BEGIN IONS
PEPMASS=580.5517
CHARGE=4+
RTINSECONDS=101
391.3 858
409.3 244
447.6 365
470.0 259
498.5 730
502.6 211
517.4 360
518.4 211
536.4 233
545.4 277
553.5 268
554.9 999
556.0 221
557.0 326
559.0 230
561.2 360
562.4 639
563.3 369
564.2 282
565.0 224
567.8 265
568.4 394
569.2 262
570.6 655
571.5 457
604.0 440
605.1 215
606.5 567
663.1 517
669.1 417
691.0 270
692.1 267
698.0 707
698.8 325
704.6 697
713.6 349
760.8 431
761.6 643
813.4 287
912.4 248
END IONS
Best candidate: LIVEGDDAVAEVLTLWPHADR
Chance of being right: 0.99
Next best: none found
Formula: C104H163N27O33 | Calculated monoisotopic mass: 2318.1907 Da | Precursor mass error: -5.6 ppm | Cleavages seen: 7 of 20 | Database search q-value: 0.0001 | Precursor neutral mass: 2318.178 Da | Order not shown by the fragments: L1-A8, L15-R21
Annotation:
- 498.5: y4 or y8^2
- 704.6: y12^2
- 606.5: b12^2
- 663.1: b13^2
- 669.1: y11^2
- 713.6: b14^2
- 557.0: b11^2
- 813.4: b8
- 470.0: y12^3
- 912.4: b9

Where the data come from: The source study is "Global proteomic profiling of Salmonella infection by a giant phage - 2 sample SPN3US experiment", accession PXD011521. Digestion was done with trypsin. Instrument | LTQ Orbitrap Velos. Fragment tolerance: 0.5 m/z.